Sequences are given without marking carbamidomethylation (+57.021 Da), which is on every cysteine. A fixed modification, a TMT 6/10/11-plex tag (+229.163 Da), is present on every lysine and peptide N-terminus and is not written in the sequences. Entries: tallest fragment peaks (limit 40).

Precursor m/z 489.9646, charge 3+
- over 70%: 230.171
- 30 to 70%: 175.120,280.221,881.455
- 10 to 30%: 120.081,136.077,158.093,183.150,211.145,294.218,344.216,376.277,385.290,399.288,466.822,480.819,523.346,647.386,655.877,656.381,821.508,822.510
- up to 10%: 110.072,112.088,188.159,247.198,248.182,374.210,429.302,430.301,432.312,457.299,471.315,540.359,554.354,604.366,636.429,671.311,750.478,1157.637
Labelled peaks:
112.09 imm. R-NH3
120.08 imm. F
136.08 imm. Y
158.09 y1-NH3+
175.12 y1+
230.17 cleaved tag
294.22 b1++
374.21 internal PLY
399.29 b3++
480.82 b4++
554.35 b5++
647.39 b7++
671.31 y5+
881.46 y7+
Possible identities:
#1 KPLYFADR, very high, 98%
Mods: only the fixed ones
Molecular formula: C64[13C]8H112N14[15N]2O16
Mass error: +4.7 ppm
Bond coverage: 5 of 7
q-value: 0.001
Source protein: Annexin A2 (ANXA2, P07355)
Observed mass: 1466.872 Da
Stretches of unproven order: P2-L3, A6-D7

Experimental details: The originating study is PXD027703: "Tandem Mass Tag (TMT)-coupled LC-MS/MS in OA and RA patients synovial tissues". The sample analysed here came from Homo sapiens. Protease used: trypsin. The instrument was Q Exactive, and the fragmentation method was HCD.